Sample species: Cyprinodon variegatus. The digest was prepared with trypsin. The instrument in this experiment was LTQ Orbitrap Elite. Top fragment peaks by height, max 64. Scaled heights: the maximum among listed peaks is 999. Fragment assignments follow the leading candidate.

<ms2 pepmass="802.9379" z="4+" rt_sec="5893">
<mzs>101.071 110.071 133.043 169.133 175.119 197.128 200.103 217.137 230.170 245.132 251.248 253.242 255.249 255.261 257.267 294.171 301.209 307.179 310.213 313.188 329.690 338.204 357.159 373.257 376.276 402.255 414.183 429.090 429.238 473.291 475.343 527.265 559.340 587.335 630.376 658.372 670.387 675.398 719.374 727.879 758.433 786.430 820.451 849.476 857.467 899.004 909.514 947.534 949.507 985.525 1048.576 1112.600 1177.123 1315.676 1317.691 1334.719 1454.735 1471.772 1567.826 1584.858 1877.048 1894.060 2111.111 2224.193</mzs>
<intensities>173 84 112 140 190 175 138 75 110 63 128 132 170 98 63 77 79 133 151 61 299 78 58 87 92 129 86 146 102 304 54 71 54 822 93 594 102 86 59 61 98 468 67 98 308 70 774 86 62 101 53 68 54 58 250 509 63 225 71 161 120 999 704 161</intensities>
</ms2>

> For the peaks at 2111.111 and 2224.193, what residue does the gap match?
The spacing comes out at 113.082. That corresponds to leucine or isoleucine (L/I), residue mass 113.084.

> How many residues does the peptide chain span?
Peptide length = 29 residues.

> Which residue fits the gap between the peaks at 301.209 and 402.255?
The peaks are 101.046 apart, matching threonine (T) with residue mass 101.048.

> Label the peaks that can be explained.
1894.060,y18
587.335,b4
909.514,y9
2111.111,y20
658.372,b5
1334.719,y13
786.430,b6
857.467,b7
473.291,b3
1317.691,y13-NH3
1471.772,y14
175.119,y1
197.128,int PV
101.071,Imm-Q
1584.858,y15
2224.193,y21
310.213,int PVI
169.133,int PV-CO
200.103,int AQ
402.255,b2
1877.048,y18-NH3
133.043,Imm-C(cam)
230.170,whole tag
670.387,y6
985.525,b8
758.433,a6
849.476,y16^2
630.376,a5
373.257,y3
414.183,int GC(+57.02)PV
947.534,y18^2
110.071,Imm-H
301.209,b1
1567.826,y15-NH3
899.004,y17^2
1112.600,y21^2
727.879,y14-NH3^2
313.188,int AQL
357.159,int C(+57.02)PV
559.340,a4

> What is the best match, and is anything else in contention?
{"(+229.16)-ATANAQAQLGC(+57.02)PVIIHPGRDPAAPAEVVR": 0.99}

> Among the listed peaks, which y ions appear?
y1, y3, y6, y9, y13, y14, y15, y16, y17, y18, y20 and y21.

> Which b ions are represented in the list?
b1, b2, b3, b4, b5, b6, b7 and b8.

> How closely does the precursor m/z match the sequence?
From the calculated m/z, 802.9357, an error of +2.7 ppm follows.

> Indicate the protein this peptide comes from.
N-acetyltaurine hydrolase (A0A3Q2EGX4), residues 186 to 214.